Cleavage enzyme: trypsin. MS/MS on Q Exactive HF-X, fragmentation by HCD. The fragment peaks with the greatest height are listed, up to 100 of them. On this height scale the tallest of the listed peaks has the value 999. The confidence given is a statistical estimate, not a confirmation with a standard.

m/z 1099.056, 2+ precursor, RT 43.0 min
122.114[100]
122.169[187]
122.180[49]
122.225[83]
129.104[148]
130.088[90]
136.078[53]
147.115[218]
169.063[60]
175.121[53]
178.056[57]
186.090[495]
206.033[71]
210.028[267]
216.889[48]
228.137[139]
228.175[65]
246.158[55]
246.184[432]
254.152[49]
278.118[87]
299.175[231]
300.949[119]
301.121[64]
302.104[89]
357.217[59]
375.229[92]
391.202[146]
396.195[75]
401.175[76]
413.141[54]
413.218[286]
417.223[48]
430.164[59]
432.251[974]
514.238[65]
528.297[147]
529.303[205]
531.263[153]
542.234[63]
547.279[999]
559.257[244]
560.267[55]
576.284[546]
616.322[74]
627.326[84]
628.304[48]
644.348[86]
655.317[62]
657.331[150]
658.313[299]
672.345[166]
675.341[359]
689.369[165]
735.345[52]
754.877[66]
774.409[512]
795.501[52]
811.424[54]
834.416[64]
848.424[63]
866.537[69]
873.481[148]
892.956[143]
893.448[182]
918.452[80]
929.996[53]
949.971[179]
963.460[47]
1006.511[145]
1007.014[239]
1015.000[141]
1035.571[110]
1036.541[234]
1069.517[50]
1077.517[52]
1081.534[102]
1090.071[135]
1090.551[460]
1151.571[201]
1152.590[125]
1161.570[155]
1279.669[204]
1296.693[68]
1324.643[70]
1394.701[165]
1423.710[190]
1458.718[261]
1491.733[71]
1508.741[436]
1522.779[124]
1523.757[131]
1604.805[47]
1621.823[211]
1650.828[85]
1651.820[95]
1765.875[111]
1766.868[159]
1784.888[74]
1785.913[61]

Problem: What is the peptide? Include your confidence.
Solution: ANLNYINDKDYVVQN[Deamidated]GEVK
Confidence in the match: very strong, 99%
Lower-ranked matches: none

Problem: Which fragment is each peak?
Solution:
129.10 y1-H2O
130.09 y1-NH3
136.08 immonium Y
147.12 y1
169.06 b2-NH3
186.09 b2
228.14 internal NL
228.18 y2-H2O
246.18 y2
278.12 internal NY
299.18 b3
302.10 internal N[Deamidated]GE
357.22 y3-H2O
375.23 y3
391.20 internal LNY
396.20 b4-NH3
401.18 internal N[Deamidated]GEV
413.22 b4
430.16 internal QN[Deamidated]GE
432.25 y4
547.28 y5
559.26 b5-NH3
576.28 b5
657.33 y6-H2O
658.31 y6-NH3
672.35 b6-NH3
675.34 y6
689.37 b6
754.88 y13^2
774.41 y7
811.42 y14^2
873.48 y8
892.96 y15^2
918.45 b8
949.97 y16^2
1006.51 y17^2
1007.01 y17^2+i
1036.54 y9
1090.55 precursor-NH3^2
1151.57 y10
1161.57 b10
1279.67 y11
1324.64 b11
1394.70 y12
1423.71 b12
1508.74 y13
1522.78 b13
1604.81 y14-NH3
1621.82 y14
1650.83 b14
1651.82 b14+i
1765.88 b15
1766.87 y15-H2O
1784.89 y15